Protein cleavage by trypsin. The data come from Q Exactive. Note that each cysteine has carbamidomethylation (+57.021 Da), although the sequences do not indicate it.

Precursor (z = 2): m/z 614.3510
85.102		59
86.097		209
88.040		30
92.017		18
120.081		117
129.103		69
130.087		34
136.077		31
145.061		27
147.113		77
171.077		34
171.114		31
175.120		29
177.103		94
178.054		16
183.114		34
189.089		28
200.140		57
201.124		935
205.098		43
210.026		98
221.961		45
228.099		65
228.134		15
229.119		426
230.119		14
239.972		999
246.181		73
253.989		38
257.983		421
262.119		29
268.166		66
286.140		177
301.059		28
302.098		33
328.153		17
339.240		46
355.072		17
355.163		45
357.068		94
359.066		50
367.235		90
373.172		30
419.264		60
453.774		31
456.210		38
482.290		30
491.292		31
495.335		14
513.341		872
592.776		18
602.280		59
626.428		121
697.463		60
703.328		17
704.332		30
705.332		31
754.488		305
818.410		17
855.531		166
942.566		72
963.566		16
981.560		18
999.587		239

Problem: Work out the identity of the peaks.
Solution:
y1 +K: 147.113
y2 +V: 246.181
y5 +PGL: 513.341
y6 +I: 626.428
y7 +A: 697.463
y8 +G: 754.488
y9 +T: 855.531
y10 +S: 942.566
y11 +G: 999.587
b2 +DL: 229.119
b3 +G: 286.140
b4 +S: 373.172
b7 +TGA: 602.280
y1-H2O: 129.103
y1-NH3: 130.087
y9-H2O++: 419.264
y11-H2O++: 491.292
b4-H2O: 355.163
b5-H2O: 456.210
a1: 88.040
a2: 201.124
int(GS): 145.061
int(ST-H2O): 171.077
int(LG): 171.114
int(ST): 189.089
int(IPG): 268.166
int(PGLV): 367.235
immonium L/I: 86.097

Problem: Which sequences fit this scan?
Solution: DLGSTGAIPGLVK
Match probability: 99%

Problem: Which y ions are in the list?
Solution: y1, y2, y5, y6, y7, y8, y9, y10 and y11.